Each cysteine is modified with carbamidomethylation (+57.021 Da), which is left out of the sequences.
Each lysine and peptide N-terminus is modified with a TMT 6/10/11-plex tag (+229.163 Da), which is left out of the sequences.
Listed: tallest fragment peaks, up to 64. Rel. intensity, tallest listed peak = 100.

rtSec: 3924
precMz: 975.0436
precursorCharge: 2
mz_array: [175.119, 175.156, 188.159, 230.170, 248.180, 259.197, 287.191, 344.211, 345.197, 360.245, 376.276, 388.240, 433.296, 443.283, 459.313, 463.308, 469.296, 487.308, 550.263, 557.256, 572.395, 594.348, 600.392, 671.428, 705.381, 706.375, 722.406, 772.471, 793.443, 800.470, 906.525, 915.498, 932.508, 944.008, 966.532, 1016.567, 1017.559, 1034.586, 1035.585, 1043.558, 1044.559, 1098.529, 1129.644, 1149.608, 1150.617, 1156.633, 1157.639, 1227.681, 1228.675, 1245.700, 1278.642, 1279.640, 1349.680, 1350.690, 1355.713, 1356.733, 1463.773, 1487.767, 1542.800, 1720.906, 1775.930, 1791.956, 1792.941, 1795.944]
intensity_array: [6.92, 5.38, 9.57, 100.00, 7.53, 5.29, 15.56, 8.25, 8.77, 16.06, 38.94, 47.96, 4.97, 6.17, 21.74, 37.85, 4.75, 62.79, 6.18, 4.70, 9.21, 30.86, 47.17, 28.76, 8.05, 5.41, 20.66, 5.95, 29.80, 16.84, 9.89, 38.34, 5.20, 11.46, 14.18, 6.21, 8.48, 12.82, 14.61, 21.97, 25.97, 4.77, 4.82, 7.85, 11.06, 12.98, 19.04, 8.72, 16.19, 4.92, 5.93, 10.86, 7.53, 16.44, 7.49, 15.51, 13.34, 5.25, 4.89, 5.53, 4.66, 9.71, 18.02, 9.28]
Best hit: GTVLAEDQLAQMSK 0.99
PTMs: only the fixed ones
Chemical formula: C78[13C]8H147N19[15N]2O27S
Share of listed intensity explained: 74%
Bonds covered: 13 of 13
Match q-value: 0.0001
Neutral mass: 1948.073 Da
Order not fixed by the main ion series: none
Assignments: {"intact tag": 230.170, "a1+": 259.197, "b1+": 287.191, "a2+": 360.245, "y1+": 376.276, "b2+": 388.240, "a3+": 459.313, "y2+": 463.308, "b3-H2O+": 469.296, "b3+": 487.308, "a4+": 572.395, "y3+": 594.348, "b4+": 600.392, "b5+": 671.428, "y4-NH3+": 705.381, "y4+": 722.406, "a6+": 772.471, "y5+": 793.443, "b6+": 800.470, "y6+": 906.525, "b7+": 915.498, "parent-NH3++": 966.532, "y7-H2O+": 1016.567, "y7-NH3+": 1017.559, "y7+": 1034.586, "y7+ isotope": 1035.585, "b8+": 1043.558, "b8+ isotope": 1044.559, "y8+": 1149.608, "y8+ isotope": 1150.617, "b9+": 1156.633, "b10+": 1227.681, "y10+": 1349.680}

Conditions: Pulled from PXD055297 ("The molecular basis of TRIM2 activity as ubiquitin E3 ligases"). The study's record names Homo sapiens and Mus musculus. Conditions of this sample: method: TMT isobaric labelling, high pH reversed-phase fractionation, nanoLC-MS/MS DDA; fraction: fraction 11. Protein cleavage by trypsin. Peptides were fragmented with HCD.